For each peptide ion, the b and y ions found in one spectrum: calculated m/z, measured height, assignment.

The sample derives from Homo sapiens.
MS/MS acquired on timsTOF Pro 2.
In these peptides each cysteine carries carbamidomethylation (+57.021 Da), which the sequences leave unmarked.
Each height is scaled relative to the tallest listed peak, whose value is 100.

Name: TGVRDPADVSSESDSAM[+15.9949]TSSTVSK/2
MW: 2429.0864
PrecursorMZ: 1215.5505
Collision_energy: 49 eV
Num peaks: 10
626.326 96 b6+
697.363 81 b7+
856.408 93 y8+
927.445 91 y9+
1085.522 69 b11+
1129.504 53 y11+
1345.579 100 y13+
1416.624 100 b14+
1503.656 36 b15+
1574.693 60 b16+

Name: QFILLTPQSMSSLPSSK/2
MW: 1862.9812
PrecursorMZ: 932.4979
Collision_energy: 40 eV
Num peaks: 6
389.218 63 b3+
418.230 96 y4+
615.386 21 b5+
716.434 100 b6+
1148.562 76 y11+
1249.609 54 y12+

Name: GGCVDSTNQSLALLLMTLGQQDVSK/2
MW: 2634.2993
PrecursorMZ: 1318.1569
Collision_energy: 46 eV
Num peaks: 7
374.149 100 b4+
448.240 91 y4+
761.379 68 y7+
874.463 79 y8+
975.511 32 y9+
1219.635 43 y11+
1332.719 43 y12+

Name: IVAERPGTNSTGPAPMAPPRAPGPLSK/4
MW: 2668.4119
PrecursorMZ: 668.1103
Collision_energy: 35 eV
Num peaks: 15
510.303 100 y10++
513.272 57 b10++
545.822 34 y11++
569.341 39 b5+
611.342 72 y12++
659.869 37 y13++
669.393 30 y7+
695.387 25 y14++
743.914 96 y15++
772.424 64 y16++
1019.600 26 y10+
1025.537 30 b10+
1090.637 25 y11+
1113.576 56 b23++
1318.730 25 y13+

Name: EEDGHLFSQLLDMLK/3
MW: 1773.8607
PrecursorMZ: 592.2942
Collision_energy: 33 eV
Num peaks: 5
260.197 100 y2+
391.237 85 y3+
619.348 79 y5+
732.432 75 y6+
947.523 27 y8+

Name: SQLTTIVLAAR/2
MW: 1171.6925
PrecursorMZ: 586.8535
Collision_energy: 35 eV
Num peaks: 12
216.098 79 b2+
246.156 47 y2+
317.193 54 y3+
329.182 52 b3+
430.277 39 y4+
529.346 68 y5+
531.277 17 b5+
642.430 100 y6+
743.477 63 y7+
844.525 75 y8+
856.514 20 b8+
957.609 94 y9+

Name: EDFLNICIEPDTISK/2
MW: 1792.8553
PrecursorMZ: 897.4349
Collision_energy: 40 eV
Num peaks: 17
234.145 60 y2+
245.077 43 b2+
347.229 16 y3+
392.145 74 b3+
505.229 75 b4+
563.304 53 y5+
619.272 33 b5+
660.356 94 y6+
732.356 42 b6+
789.399 100 y7+
892.387 27 b7+
902.483 36 y8+
1005.471 13 b8+
1062.514 69 y9+
1134.514 19 b9+
1175.598 17 y10+
1289.641 39 y11+

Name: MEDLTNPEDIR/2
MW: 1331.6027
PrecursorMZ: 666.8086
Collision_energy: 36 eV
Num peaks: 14
261.090 43 b2+
288.203 57 y2+
376.117 52 b3+
403.230 65 y3+
489.201 86 b4+
532.273 31 y4+
590.249 59 b5+
629.325 90 y5+
704.292 42 b6+
743.368 45 y6+
844.416 100 y7+
957.500 65 y8+
1072.527 49 y9+
1201.570 58 y10+

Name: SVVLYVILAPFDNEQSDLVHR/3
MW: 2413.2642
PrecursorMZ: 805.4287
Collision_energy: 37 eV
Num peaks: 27
286.176 38 b3+
312.178 55 y2+
320.182 75 y5++
399.260 42 b4+
411.246 31 y3+
524.330 67 y4+
562.324 43 b5+
606.784 79 y10++
639.357 45 y5+
661.392 100 b6+
680.318 45 y11++
726.389 15 y6+
728.844 73 y12++
764.363 75 y13++
774.476 33 b7+
820.905 6 y14++
854.448 45 y7+
877.447 55 y15++
926.981 35 y16++
958.597 28 b9+
983.490 42 y8+
1008.513 37 y17++
1065.055 44 y18++
1097.533 6 y9+
1212.560 33 y10+
1456.682 24 y12+
1527.719 33 y13+